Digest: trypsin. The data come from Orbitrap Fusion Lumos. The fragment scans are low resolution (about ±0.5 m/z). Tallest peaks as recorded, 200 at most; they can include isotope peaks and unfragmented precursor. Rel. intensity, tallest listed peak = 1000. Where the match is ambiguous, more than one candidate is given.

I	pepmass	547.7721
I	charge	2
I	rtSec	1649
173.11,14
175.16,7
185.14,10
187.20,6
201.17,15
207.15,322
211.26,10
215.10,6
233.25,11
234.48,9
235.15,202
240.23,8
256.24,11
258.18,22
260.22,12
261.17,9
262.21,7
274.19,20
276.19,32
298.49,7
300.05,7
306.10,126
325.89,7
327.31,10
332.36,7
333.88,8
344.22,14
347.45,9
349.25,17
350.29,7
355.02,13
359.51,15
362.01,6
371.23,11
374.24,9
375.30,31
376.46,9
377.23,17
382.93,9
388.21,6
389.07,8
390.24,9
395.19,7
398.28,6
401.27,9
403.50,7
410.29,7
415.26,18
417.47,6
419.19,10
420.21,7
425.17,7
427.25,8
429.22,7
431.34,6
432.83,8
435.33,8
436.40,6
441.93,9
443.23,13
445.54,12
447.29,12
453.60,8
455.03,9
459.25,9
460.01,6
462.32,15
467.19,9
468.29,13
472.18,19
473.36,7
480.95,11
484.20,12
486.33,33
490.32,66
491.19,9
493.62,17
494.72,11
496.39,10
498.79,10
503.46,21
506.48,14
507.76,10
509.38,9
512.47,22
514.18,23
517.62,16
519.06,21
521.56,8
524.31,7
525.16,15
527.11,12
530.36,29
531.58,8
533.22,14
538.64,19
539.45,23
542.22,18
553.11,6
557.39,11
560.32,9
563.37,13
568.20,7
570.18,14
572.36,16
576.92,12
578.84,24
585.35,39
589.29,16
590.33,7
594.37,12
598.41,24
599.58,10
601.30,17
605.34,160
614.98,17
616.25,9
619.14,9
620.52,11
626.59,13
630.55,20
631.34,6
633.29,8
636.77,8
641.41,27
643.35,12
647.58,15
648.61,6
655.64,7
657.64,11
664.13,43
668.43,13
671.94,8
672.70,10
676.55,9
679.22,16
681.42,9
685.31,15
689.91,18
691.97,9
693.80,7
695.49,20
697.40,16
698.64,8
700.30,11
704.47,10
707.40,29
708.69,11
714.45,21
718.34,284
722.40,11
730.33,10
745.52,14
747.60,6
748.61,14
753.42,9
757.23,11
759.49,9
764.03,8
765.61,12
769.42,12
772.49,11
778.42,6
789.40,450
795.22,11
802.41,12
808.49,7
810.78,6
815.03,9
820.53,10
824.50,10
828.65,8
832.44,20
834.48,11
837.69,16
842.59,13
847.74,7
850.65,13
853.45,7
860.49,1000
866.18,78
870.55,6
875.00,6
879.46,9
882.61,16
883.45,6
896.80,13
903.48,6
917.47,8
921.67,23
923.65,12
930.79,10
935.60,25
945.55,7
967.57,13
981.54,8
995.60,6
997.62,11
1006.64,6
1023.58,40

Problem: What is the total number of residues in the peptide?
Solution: Peptide length = 10 residues.

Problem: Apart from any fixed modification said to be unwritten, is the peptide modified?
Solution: None to report.

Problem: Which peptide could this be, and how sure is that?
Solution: AYAALDDVEK 0.99

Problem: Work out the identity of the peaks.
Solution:
y2 276.19
y3 375.30
y6 718.34
y7 789.40
y8 860.49
y9 1023.58
y9++ 512.47
b2 235.15
b3 306.10
y2-H2O 258.18
a2 207.15
y5 or b6 605.34
y3 isotope 376.46

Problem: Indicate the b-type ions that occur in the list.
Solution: b2 and b3.

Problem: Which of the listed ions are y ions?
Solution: y2, y3, y6, y7, y8 and y9.